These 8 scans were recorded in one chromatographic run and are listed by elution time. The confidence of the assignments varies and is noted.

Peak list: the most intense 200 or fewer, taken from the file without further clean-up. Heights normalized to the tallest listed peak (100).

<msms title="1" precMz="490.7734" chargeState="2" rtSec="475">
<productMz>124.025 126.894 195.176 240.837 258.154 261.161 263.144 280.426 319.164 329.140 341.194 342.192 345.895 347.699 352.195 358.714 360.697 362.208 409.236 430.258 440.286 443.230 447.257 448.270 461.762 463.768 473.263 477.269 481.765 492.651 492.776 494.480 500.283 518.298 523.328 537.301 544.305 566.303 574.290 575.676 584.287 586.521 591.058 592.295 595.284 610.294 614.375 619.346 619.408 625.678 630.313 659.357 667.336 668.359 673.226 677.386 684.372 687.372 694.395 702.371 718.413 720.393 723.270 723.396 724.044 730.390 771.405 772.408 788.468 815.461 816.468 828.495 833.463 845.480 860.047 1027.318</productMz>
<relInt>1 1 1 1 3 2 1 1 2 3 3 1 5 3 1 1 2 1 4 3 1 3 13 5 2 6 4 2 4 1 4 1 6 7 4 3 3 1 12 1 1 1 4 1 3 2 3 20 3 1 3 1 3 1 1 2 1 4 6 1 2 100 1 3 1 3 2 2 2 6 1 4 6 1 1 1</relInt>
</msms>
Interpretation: FLTTAKD(cam)K
ID confidence: uncertain
Alternatives: FLTTAKDK(cam) (outside chance); FLTTAK(cam)DK (outside chance)
The peaks do not settle the modification site.
Labelled peaks for the first candidate: 261.161 b2+; 319.164 y2+; 360.697 y6++; 362.208 b3+; 447.257 y3+; 481.765 prec-H2O++; 500.283 y4-H2O+; 518.298 y4+; 619.346 y5+; 702.371 y6-H2O+; 720.393 y6+; 815.461 y7-H2O+; 816.468 y7-H2O+ M+1; 833.463 y7+

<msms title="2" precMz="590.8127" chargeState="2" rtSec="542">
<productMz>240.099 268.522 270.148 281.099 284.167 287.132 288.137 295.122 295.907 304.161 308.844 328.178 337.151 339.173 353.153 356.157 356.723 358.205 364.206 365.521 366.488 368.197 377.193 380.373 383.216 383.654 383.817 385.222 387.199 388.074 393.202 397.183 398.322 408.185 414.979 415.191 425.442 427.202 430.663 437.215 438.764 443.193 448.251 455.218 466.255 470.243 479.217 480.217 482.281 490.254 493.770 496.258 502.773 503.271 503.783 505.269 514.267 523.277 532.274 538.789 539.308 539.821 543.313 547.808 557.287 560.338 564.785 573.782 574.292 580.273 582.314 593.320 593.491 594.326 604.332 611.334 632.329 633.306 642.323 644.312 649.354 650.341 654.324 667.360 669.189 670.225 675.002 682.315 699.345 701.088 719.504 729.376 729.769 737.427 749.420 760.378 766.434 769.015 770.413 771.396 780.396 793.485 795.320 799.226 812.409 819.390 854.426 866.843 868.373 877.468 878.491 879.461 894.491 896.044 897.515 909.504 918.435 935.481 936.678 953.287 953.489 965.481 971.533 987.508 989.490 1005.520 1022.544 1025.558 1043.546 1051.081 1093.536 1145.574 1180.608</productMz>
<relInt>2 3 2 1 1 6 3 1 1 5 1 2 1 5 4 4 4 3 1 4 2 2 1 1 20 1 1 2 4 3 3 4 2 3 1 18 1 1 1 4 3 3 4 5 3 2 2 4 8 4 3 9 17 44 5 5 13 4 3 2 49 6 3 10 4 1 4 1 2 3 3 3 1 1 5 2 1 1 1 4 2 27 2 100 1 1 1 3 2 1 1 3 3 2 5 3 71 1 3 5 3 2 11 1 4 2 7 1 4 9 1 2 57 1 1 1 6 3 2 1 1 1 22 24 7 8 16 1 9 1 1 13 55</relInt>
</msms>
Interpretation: SAQQVQGVHAR
ID confidence: secure
Labelled peaks: 287.132 b3+; 383.216 y3+; 387.199 a4+; 397.183 b4-H2O+; 415.191 b4+; 482.281 y4+; 496.258 b5-H2O+; 503.271 y9-NH3++; 514.267 b5+; 538.789 y10-NH3++; 539.308 y5+; 642.323 b6+; 650.341 y6-NH3+; 667.360 y6+; 682.315 b7-NH3+; 699.345 b7+; 749.420 y7-NH3+; 766.434 y7+; 780.396 b8-H2O+; 877.468 y8-NH3+; 894.491 y8+; 918.435 b9-NH3+; 935.481 b9+; 989.490 b10-NH3+; 1005.520 y9-NH3+; 1022.544 y9+

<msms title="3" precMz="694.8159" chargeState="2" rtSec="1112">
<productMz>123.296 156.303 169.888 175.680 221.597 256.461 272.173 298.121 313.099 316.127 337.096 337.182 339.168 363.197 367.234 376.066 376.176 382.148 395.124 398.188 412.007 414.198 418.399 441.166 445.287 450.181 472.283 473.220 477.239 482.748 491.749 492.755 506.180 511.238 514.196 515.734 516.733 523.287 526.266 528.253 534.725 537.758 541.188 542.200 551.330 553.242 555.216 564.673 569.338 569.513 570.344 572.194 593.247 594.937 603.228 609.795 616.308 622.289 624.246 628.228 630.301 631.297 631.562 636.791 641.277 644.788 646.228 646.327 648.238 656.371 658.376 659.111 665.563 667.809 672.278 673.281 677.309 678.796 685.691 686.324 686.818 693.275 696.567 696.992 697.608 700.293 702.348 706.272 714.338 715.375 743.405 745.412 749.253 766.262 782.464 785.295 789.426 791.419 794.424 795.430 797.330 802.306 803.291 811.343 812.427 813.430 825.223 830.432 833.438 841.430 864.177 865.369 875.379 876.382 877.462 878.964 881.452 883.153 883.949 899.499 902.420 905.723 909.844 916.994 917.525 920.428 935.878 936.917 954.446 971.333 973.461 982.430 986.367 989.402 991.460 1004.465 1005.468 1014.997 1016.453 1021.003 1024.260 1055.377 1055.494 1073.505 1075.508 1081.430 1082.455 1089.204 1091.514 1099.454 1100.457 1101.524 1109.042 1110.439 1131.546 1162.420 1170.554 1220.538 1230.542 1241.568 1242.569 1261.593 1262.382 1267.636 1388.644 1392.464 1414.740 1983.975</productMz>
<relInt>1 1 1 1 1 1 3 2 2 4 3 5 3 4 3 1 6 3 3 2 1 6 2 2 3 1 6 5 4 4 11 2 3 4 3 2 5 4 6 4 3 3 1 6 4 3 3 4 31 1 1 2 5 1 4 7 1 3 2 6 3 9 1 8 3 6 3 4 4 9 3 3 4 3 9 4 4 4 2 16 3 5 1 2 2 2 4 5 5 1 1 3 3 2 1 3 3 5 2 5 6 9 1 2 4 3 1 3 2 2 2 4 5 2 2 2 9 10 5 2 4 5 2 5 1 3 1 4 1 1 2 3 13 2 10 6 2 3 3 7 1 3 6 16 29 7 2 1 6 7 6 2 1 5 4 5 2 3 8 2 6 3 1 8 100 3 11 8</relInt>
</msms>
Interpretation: EWT(-h2o)C(cam)SSSPSLPR
ID confidence: favoured
Alternatives: EWTC(cam)S(-h2o)SSPSLPR (outside chance)
The peaks do not settle the modification site.
Labelled peaks for the first candidate: 272.173 y2+; 298.121 b2-H2O+; 316.127 b2+; 363.197 y7-H2O++; 472.283 y4+; 528.253 y10-H2O++; 541.188 b4-H2O+; 551.330 y5-H2O+; 569.338 y5+; 570.344 y5+ M+1; 628.228 b5-H2O+; 630.301 y11++; 646.228 b5+; 656.371 y6+; 743.405 y7+; 812.427 y8-H2O+; 813.430 y8-H2O+ M+1; 830.432 y8+; 986.367 b9-H2O+; 1055.494 y10-H2O+; 1073.505 y10+; 1099.454 b10-H2O+; 1100.457 b10-H2O+ M+1; 1241.568 y11-H2O+; 1242.569 y11-NH3+

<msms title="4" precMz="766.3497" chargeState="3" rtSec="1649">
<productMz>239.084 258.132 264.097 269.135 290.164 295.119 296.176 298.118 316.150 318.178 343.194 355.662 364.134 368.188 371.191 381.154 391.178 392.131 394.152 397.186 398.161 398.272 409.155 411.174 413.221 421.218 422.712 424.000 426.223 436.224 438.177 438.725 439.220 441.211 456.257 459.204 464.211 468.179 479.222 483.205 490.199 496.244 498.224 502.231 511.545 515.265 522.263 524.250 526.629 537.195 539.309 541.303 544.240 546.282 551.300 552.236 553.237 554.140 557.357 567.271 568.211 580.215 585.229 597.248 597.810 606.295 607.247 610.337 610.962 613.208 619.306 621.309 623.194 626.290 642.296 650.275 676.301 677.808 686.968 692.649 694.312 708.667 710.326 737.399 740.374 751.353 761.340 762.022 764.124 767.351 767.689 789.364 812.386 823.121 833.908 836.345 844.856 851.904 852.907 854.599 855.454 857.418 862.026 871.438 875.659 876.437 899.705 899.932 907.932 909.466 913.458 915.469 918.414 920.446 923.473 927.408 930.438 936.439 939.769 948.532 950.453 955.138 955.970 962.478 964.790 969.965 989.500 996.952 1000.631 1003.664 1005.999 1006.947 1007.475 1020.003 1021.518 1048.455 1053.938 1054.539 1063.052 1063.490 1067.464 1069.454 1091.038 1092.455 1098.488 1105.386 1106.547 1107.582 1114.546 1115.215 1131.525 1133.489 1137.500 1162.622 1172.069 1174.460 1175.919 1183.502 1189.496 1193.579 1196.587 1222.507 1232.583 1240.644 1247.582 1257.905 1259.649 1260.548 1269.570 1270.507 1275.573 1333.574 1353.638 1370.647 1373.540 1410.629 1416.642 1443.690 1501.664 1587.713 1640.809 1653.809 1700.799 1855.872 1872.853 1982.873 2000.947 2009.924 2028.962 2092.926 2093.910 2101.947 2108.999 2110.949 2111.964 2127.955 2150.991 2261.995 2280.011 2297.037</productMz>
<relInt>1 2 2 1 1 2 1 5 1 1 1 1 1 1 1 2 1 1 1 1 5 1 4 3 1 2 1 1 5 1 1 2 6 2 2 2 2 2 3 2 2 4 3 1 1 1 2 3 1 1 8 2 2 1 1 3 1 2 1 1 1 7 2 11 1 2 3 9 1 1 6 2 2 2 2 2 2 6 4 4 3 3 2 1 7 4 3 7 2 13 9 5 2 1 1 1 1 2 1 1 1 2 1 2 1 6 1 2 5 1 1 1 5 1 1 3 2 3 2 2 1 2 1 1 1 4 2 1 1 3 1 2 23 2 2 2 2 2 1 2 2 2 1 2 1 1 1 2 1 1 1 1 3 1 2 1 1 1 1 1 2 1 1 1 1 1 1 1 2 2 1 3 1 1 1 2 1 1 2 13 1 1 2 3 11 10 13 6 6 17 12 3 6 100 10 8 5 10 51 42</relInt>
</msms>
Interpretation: WQ(-nh3)QGNIFSC(cam)SVMHEALHNR
ID confidence: uncertain
Alternatives: WQQ(-nh3)GNIFSC(cam)SVMHEALHNR (outside chance)
The peaks do not settle the modification site.
Labelled peaks for the first candidate: 298.118 b2+; 409.155 b3-NH3+; 426.223 y3+; 438.725 y7++; 483.205 b4+; 539.309 y4+; 580.215 b5-NH3+; 597.248 b5+; 610.337 y5+; 710.326 b6+; 876.437 y7+; 907.932 y15++; 927.408 b8-NH3+; 936.439 y16++; 1007.475 y8+; 1106.547 y9+; 1174.460 b10-NH3+; 1193.579 y10+; 1353.638 y11+; 1587.713 y13+; 1700.799 y14+; 1982.873 y17-NH3+; 2092.926 y18-H2O+; 2110.949 y18+; 2111.964 y18+ M+1; 2297.037 prec+

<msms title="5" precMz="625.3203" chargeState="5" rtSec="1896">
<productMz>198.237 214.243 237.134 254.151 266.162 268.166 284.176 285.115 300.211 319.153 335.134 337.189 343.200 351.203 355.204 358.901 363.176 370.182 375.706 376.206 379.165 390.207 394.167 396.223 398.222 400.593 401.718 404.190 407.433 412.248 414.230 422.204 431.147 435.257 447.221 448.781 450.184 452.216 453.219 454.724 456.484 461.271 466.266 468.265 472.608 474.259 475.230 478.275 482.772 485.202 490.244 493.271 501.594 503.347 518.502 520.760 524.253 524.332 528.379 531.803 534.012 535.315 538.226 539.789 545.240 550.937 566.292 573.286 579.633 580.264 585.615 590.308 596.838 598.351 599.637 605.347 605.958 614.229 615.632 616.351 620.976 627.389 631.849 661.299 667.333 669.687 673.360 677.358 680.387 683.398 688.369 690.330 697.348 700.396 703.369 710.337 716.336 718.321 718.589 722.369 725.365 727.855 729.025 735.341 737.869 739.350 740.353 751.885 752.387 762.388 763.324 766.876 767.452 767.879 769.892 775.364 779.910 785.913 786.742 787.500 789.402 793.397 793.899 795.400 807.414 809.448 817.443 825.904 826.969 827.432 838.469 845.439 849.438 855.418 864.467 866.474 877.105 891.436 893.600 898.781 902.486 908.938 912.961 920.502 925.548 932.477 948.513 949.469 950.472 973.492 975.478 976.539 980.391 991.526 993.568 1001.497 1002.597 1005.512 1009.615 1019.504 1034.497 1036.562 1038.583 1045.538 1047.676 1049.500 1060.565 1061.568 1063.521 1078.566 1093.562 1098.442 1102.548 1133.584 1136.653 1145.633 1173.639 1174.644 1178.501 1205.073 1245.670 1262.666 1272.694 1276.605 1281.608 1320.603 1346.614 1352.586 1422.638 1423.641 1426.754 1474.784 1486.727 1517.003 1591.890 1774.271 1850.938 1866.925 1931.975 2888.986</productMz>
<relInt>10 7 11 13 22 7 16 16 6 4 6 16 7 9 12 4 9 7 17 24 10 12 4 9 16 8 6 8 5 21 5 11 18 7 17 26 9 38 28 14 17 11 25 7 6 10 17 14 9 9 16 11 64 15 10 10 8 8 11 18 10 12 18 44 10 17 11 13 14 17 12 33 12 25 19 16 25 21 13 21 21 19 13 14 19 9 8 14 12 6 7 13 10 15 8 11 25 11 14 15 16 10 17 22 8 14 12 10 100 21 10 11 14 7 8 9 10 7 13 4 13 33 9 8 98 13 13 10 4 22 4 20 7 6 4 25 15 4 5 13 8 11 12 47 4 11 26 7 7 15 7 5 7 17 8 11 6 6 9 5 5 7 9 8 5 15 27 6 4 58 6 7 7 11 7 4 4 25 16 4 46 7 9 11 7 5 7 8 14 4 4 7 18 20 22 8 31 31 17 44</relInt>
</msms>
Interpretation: no confident match

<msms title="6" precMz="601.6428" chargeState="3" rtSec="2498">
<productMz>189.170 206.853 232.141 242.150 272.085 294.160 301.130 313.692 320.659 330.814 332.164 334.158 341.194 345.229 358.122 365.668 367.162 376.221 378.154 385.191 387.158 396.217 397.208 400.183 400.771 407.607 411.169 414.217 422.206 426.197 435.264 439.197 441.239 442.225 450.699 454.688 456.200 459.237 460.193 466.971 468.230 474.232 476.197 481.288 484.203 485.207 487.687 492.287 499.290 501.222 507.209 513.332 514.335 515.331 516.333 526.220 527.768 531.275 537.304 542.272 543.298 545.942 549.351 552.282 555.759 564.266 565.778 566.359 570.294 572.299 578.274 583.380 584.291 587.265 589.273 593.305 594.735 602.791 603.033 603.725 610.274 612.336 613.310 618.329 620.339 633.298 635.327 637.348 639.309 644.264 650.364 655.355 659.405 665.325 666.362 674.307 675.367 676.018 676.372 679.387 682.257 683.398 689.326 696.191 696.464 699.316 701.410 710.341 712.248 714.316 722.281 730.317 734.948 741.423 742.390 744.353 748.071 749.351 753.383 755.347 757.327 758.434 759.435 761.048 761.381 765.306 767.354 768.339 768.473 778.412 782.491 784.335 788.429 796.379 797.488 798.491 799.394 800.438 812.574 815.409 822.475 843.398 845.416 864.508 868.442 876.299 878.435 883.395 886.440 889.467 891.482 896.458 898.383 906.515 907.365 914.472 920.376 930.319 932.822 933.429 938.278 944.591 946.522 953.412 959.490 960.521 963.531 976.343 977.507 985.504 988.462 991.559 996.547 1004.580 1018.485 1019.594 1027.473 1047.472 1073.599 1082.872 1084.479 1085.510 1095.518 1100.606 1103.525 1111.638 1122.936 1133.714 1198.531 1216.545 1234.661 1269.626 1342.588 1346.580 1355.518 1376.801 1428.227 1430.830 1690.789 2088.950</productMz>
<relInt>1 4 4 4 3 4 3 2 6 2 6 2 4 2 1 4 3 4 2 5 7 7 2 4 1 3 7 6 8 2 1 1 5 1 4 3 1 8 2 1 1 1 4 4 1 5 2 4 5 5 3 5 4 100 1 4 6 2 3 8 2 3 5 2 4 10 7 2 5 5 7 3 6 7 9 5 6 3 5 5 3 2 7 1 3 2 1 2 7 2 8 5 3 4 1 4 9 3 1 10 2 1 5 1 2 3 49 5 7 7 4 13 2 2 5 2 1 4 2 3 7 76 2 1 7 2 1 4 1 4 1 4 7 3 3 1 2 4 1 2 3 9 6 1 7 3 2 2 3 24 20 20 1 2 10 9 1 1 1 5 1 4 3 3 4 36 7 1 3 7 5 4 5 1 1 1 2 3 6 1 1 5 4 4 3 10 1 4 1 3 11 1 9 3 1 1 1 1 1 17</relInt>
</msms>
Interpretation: LGN(deam)GVQC(cam)LAMGWGLLGR
ID confidence: probable
Alternatives: LGNGVQ(deam)C(cam)LAMGWGLLGR (outside chance)
The peaks do not settle the modification site.
Labelled peaks for the first candidate: 232.141 y2+; 301.130 int GWG; 345.229 y3+; 400.183 int N(deam)GVQ; 414.217 int GWGL; 442.225 b5+; 476.197 int C(cam)LAM; 515.331 y5+; 516.333 y5+ M+1; 537.304 y10++; 552.282 b6-H2O+; 570.294 b6+; 701.410 y6+; 730.317 b7+; 758.434 y7+; 759.435 y7+ M+1; 815.409 a8+; 843.398 b8+; 845.416 y16++; 889.467 y8+; 960.521 y9+; 1027.473 b10-H2O+; 1073.599 y10+; 1084.479 b11-H2O+

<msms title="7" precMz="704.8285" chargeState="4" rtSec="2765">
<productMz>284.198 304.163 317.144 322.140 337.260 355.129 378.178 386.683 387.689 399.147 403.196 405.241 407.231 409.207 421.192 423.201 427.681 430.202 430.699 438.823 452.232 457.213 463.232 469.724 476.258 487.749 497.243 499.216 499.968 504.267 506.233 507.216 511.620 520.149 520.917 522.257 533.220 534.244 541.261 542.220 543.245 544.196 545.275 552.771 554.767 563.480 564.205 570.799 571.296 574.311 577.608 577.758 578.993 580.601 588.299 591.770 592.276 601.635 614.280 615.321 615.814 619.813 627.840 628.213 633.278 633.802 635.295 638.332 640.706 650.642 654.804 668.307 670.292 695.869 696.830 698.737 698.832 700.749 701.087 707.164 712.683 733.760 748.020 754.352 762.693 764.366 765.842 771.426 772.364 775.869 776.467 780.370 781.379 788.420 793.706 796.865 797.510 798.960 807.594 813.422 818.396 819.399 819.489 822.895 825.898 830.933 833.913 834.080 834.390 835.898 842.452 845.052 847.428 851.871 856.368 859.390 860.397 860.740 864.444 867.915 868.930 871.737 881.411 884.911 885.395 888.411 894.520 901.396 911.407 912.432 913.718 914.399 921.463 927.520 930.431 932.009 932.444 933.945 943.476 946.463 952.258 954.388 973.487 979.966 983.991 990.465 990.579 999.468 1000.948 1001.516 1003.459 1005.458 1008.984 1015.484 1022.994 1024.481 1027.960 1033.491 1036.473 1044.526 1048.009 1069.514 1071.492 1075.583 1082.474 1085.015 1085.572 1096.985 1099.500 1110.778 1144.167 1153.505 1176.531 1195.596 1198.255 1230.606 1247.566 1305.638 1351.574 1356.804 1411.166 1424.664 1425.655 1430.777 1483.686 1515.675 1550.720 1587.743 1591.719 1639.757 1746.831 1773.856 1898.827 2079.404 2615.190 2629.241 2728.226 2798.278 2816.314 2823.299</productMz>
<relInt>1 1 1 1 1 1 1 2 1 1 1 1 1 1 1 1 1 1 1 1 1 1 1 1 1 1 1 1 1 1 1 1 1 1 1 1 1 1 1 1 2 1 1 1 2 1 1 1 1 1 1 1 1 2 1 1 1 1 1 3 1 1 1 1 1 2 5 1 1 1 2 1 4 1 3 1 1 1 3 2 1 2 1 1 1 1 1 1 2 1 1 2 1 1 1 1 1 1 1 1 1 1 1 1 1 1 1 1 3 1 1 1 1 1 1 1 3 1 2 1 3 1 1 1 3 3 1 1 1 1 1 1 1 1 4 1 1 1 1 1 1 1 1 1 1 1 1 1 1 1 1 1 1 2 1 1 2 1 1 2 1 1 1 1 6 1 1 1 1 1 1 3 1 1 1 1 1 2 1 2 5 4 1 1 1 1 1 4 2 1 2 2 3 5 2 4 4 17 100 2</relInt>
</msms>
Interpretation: STQDTVIALDALSAYWIASHTTEER, carrying a calcium ion in place of two protons (+37.947 Da) at an undetermined site
ID confidence: uncertain
Labelled peaks: 304.163 y2+; 317.144 b3+; 386.683 y6++; 421.192 y7-H2O++; 430.202 y7++; 457.213 y8-NH3++; 522.257 y9++; 533.220 b5+; 534.244 y4+; 614.280 b6-H2O+; 635.295 y5+; 696.830 y11++; 754.352 y6-H2O+; 772.364 y6+; 775.869 y13++; 859.390 y7+; 867.915 y15++; 912.432 y8-H2O+; 930.431 y8+; 1000.948 y17++; 1027.960 y18-NH3++; 1036.473 y18++; 1082.474 b10+; 1153.505 b11+; 1424.664 b14+; 1425.655 b14+ M+1; 1550.720 y13+; 1587.743 b15+; 2816.314 prec+

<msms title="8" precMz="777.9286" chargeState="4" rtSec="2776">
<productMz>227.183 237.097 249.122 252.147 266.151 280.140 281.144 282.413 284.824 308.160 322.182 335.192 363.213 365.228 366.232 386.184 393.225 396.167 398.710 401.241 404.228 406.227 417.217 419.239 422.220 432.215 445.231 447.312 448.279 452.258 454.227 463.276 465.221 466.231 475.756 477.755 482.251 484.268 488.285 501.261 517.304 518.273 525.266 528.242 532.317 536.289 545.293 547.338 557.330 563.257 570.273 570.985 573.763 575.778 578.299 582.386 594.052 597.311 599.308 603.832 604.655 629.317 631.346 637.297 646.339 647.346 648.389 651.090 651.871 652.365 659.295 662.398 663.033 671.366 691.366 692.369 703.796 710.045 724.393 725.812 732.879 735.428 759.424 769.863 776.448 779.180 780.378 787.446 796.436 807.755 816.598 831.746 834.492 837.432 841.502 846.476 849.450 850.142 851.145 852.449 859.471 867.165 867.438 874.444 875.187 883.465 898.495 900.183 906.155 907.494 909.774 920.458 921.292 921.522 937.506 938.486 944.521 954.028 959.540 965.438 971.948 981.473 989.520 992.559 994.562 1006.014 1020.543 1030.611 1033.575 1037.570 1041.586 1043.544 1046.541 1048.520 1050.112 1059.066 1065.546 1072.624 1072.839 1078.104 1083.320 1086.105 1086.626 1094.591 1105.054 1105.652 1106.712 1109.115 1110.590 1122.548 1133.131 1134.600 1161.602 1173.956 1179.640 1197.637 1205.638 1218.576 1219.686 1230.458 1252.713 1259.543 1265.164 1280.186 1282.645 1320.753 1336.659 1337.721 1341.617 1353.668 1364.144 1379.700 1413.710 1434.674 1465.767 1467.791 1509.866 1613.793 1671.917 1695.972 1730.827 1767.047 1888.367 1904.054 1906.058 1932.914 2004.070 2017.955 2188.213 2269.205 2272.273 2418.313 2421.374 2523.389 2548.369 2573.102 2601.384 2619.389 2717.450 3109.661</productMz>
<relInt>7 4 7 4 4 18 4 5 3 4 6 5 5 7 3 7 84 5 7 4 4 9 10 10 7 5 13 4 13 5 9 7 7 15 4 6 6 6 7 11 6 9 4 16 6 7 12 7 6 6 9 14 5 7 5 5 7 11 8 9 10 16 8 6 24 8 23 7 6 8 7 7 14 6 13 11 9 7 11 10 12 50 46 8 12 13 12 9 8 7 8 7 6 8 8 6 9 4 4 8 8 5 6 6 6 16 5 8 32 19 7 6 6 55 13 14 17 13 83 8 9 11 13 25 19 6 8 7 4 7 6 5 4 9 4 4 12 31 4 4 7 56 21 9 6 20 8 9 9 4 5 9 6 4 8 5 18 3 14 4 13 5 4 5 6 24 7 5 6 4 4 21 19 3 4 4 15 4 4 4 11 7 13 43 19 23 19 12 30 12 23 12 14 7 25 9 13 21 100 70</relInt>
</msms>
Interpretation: AAHLPAEFTPAVHASLDKFLASVSTVLTSK
ID confidence: probable
Labelled peaks: 252.147 a3+; 280.140 b3+; 281.144 b3+ M+1; 335.192 y3+; 365.228 a4+; 366.232 a4+ M+1; 393.225 b4+; 401.241 int STVL; 417.217 int FTPA; 419.239 int AHLP; 448.279 y4+; 452.258 y9-H2O++; 518.273 b10++; 547.338 y5+; 648.389 y6+; 724.393 y21+++; 735.428 y7+; 796.436 y15-NH3++; 834.492 y8+; 837.432 b8+; 850.142 y24+++; 906.155 y26+++; 920.458 b9-H2O+; 921.522 y9+; 938.486 b9+; 989.520 y28+++; 992.559 y10+; 1037.570 y20++; 1059.066 b20++; 1086.105 y21++; 1094.591 b21++; 1105.652 y11+; 1205.638 b12+; 1252.713 y12+; 1413.710 b14+; 1695.972 y16+; 1904.054 y18+; 2004.070 b19+; 2272.273 y22+; 2548.369 y24+; 2601.384 y25-H2O+; 2619.389 y25+

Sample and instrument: Species of origin: Homo sapiens. Digestion enzyme: trypsin. The instrument was maXis.